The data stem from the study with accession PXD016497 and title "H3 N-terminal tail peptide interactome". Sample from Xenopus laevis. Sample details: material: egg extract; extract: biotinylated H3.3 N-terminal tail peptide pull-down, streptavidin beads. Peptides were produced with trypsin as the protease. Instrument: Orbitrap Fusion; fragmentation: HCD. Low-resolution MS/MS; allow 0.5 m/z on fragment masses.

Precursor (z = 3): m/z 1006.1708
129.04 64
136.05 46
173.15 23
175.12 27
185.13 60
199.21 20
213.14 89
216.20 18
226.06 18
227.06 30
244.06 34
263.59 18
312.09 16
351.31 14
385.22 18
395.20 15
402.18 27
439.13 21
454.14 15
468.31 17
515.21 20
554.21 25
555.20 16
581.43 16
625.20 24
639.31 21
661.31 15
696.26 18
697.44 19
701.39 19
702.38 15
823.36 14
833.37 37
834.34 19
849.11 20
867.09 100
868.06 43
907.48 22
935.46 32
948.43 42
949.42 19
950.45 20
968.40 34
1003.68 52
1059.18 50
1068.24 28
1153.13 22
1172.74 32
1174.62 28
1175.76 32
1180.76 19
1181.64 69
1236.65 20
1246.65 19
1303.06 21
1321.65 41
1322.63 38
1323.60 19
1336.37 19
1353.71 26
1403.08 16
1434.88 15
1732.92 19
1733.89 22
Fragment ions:
ion	m/z
y1	175.12
y3	439.13
y4	625.20
y5	696.26
y6	833.37
y7	948.43
y9	1174.62
y10	1321.65
y10^2+	661.31
y11	1434.88
y14	1732.92
y14^2+	867.09
y16^2+	968.40
y17^2+	1003.68
y23^2+	1303.06
y25^2+	1403.08
y25^3+	935.46
b2	213.14
b3	312.09
y22-H2O^2+	1236.65
b4-H2O	395.20
b6-NH3	639.31
a2	185.13
immonium Y	136.05
y6 isotope	834.34
y7 isotope	949.42
y10 isotope	1322.63
y14 isotope	1733.89
Peptide candidates: {"VIVTNEGGLQASDPNSIFLIDHAWTYR": "90%"}
Modified residues: none
Precursor mass error: -6.1 ppm
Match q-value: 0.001